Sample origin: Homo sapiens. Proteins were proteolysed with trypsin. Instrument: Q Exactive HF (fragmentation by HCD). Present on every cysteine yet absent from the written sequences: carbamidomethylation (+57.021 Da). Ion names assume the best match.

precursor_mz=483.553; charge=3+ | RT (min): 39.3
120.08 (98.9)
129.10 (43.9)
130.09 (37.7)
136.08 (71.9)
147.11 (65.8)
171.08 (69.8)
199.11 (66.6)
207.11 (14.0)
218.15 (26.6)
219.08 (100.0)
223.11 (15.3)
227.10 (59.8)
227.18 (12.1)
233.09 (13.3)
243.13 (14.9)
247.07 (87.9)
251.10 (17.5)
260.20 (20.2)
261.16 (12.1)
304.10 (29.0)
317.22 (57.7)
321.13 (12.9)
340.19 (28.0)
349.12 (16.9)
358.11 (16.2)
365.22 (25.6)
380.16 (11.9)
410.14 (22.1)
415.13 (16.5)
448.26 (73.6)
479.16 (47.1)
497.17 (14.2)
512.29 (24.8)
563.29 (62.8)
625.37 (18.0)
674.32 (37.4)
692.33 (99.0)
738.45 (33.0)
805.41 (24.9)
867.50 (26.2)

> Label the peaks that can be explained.
147.11 y(1) +K, 260.20 y(2) +L, 317.22 y(3) +G, 448.26 y(4) +M, 563.29 y(5) +D, 692.33 y(6) +E, 805.41 y(7) +L, 247.07 b(2) +DM, 410.14 b(3) +Y, 497.17 b(4) +S, 129.10 y(1)-H2O, 130.09 y(1)-NH3, 674.32 y(6)-H2O, 479.16 b(4)-H2O, 219.08 a(2), 223.11 int(YS-CO), 233.09 int(YS-H2O), 243.13 int(LE), 251.10 int(YS), 261.16 int(FL), 304.10 int(DMG), 120.08 Imm-F, 136.08 Imm-Y

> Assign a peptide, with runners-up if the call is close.
DMYSFLEDMGLK (prob. 0.99)

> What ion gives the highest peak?
The peak at m/z 219.08 is the ion a(2), which here means the first 2 residues (DM), charge 1+, minus CO.

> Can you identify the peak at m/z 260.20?
The signal at m/z 260.20 is annotated y(2): the last 2 residues (LK), charge 1+.

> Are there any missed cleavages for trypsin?
Missed sites: 0.

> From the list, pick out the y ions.
y1, y2, y3, y4, y5, y6 and y7.